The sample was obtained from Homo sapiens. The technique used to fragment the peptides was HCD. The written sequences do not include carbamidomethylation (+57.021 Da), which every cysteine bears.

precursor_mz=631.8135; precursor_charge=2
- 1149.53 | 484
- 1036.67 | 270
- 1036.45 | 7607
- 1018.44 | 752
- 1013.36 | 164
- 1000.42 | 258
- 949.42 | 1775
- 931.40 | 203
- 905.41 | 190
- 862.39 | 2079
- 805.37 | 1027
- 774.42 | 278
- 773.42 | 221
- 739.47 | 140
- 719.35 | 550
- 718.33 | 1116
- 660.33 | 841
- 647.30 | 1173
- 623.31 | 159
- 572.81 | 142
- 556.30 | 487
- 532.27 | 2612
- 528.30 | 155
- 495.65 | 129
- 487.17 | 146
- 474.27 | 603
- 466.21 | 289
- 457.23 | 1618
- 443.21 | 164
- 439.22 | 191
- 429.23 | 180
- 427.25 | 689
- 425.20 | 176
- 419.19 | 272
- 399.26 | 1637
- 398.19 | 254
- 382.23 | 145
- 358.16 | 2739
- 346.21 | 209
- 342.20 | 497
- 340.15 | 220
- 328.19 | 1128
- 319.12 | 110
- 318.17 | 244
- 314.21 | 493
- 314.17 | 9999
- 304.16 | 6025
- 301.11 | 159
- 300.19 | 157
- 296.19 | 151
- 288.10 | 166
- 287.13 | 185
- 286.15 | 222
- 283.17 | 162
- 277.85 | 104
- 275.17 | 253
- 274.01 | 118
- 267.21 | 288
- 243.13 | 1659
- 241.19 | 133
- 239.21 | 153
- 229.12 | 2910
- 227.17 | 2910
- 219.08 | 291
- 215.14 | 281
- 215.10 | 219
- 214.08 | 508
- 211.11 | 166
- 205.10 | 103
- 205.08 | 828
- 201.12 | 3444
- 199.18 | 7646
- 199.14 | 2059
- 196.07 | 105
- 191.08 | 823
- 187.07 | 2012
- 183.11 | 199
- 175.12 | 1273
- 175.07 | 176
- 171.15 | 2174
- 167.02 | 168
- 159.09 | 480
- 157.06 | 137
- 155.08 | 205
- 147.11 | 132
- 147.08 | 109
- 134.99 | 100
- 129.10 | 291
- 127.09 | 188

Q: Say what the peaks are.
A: 175.12 -> y1, 304.16 -> y2, 419.19 -> y3, 532.27 -> y4, 647.30 -> y5, 718.33 -> y6, 805.37 -> y7, 862.39 -> y8, 949.42 -> y9, 1036.45 -> y10, 1149.53 -> y11, 227.17 -> b2, 314.21 -> b3, 286.15 -> y2-H2O, 287.13 -> y2-NH3, 466.21 -> y9-H2O++, 1018.44 -> y10-H2O, 296.19 -> b3-H2O, 199.18 -> a2, 147.08 -> int(SS-CO), 157.06 -> int(SS-H2O), 175.07 -> int(SS), 183.11 -> int(LS-H2O), 187.07 -> int(AD), 201.12 -> int(LS), 229.12 -> int(DL), 340.15 -> int(LDE-H2O), 358.16 -> int(LDE)

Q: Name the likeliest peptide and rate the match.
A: ILSSGSADLDER
Estimated confidence: 99%
Alternatives: nothing close

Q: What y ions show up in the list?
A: y1, y2, y3, y4, y5, y6, y7, y8, y9, y10 and y11.

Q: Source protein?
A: Putative ankyrin repeat domain-containing protein 26-like protein (ANKRD26P1, Q6NSI1), residues 68 to 79.

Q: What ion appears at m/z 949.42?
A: Peak at m/z 949.42, assigned y9: the last 9 residues (SGSADLDER), charge 1+.

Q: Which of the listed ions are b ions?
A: b2 and b3.